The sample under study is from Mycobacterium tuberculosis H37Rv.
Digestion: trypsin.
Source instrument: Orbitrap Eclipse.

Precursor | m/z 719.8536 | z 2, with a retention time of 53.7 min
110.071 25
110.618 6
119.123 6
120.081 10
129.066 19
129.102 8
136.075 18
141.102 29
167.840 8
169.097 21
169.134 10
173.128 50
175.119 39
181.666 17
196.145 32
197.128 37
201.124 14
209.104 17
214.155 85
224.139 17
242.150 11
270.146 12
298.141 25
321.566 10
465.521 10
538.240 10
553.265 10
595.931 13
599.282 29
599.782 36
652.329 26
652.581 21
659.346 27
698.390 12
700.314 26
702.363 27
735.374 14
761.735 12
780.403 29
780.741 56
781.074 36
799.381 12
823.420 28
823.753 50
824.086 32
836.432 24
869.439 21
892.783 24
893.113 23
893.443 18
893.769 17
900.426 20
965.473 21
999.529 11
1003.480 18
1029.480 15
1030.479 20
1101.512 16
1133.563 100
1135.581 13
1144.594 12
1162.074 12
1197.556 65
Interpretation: QIPAETVM(+15.99)YSAGR (prob. 0.99)
Modified residues: oxidation on M8
Theoretical neutral mass: 1437.6922 Da
Mass error: +0.3 ppm
Share of listed intensity explained: 37%
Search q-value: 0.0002
Protein match: Probable soluble pyridine nucleotide transhydrogenase (sthA, P9WHH5)
Species: Mycobacterium tuberculosis
Precursor neutral mass: 1437.693 Da
Order taken from the database: Q1-I2, P3-A4, Y9-G12
Fragment assignments:
  175.119 y1
  553.265 y5
  700.314 y6
  799.381 y7
  900.426 y8
  1029.480 y9
  1197.556 y11
  599.282 y11^2+
  242.150 b2
  836.432 y8-CH4SO
  965.473 y9-CH4SO
  1133.563 y11-CH4SO
  224.139 b2-H2O
  214.155 a2
  298.141 int. PAE
  136.075 imm. Y
  599.782 y11^2+ 13C